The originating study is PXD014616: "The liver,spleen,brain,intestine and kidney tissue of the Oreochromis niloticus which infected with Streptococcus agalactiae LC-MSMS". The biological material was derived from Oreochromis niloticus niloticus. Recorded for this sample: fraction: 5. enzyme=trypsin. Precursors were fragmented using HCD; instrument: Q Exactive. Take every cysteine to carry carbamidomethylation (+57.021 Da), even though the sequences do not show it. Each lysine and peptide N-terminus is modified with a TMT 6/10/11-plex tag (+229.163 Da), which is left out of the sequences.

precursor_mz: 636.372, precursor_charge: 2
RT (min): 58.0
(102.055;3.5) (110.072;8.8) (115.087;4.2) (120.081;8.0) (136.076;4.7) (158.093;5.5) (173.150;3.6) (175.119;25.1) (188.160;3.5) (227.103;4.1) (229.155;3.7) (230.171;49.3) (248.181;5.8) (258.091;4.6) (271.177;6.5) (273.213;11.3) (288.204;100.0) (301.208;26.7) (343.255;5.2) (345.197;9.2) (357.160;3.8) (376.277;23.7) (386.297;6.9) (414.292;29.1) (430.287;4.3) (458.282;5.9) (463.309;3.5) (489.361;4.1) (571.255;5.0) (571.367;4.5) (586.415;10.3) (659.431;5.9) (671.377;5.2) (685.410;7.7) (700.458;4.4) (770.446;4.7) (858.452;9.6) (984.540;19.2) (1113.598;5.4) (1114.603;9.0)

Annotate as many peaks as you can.
175.119 (y(1)+), 288.204 (y(2)+), 858.452 (y(7)+), 301.208 (b(1)+), 414.292 (b(2)+), 671.377 (b(4)+), 770.446 (b(5)+), 984.540 (b(7)+), 158.093 (y(1)-NH3+), 271.177 (y(2)-NH3+), 273.213 (a(1)+), 386.297 (a(2)+), 258.091 (PC internal), 357.160 (PCV internal), 571.255 (PCVVD internal), 230.171 (whole tag)

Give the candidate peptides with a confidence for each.
ALPCVVDIR [0.99]
Probable second peptide in the scan: DLLNPIK (2+, m/z 635.91): 376.277 (y(1)+), 458.282 (b(2)+), 489.361 (y(2)+), 571.367 (b(3)+), 586.415 (y(3)+), 685.410 (b(4)+), 700.458 (y(4)+)